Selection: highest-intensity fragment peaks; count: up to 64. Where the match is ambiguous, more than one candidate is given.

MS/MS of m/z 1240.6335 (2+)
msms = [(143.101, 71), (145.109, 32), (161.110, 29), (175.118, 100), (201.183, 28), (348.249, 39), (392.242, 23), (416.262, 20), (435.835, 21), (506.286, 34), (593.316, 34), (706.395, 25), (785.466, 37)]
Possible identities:
- (+304.21)-SNSLSQSQSQSQEQLQLQR | probable
Mods: an iTRAQ 8-plex tag on the N-terminus; Chemical formula: C93[13C]7H170N33[15N]O39; Calculated monoisotopic mass: 2479.2570 Da; Mass error: -1.8 ppm; Explained intensity: 55%; Bond coverage: 7 of 18; Neutral mass: 2479.252 Da; Order taken from the database: S5-E13, Q14-Q16, L17-Q18
Peak annotations: 175.118 is y1, 785.466 is y6, 506.286 is b2, 593.316 is b3, 706.395 is b4, 392.242 is b1, 416.262 is y3

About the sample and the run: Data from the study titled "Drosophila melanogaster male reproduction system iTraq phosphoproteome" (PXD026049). Sample: Drosophila melanogaster. Digestion of the proteins employed trypsin. The peptide ions were fragmented by HCD; the mass spectrometer was Q Exactive HF.